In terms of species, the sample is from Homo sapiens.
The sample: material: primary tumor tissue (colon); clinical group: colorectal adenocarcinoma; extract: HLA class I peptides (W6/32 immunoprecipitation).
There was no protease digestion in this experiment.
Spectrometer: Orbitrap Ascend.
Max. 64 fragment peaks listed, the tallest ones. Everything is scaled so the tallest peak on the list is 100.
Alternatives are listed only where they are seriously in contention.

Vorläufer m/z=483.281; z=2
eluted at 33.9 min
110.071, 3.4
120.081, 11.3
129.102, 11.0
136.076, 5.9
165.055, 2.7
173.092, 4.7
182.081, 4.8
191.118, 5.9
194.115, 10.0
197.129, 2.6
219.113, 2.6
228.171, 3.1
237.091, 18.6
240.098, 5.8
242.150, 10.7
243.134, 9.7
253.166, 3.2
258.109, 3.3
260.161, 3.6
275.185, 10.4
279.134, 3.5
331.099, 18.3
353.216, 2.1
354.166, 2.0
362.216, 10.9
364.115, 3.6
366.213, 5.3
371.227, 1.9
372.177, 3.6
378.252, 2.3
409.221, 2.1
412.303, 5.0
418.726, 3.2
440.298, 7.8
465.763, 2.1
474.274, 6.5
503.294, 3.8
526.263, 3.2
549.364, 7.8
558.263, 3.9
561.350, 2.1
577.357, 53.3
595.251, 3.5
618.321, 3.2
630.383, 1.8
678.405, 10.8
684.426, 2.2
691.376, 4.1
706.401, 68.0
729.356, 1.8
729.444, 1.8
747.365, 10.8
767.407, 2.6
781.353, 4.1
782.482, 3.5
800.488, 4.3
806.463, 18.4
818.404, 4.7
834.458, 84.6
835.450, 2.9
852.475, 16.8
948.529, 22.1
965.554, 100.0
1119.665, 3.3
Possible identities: {"LRAVHEQL": 0.99}
PTMs: none | Elemental formula: C42H72N14O12 | Theoretical neutral mass: 964.5454 Da | Share of listed intensity explained: 65% | Bond coverage: 5 of 7 | Neutral mass: 964.547 Da
Annotation: imm. H (110.071), int EQ-18 (240.098), y2-18 (242.150), y2-17 (243.134), b2-17 (253.166), int EQ (258.109), y2 (260.161), y3-17 (372.177), b7-17^2 (409.221), a4 (412.303), b4 (440.298), prec-18^2 (474.274), y4 (526.263), a5 (549.364), b5 (577.357), a6 (678.405), b6 (706.401), a7 (806.463), b7 (834.458), y7-17 (835.450), y7 (852.475), prec (965.554)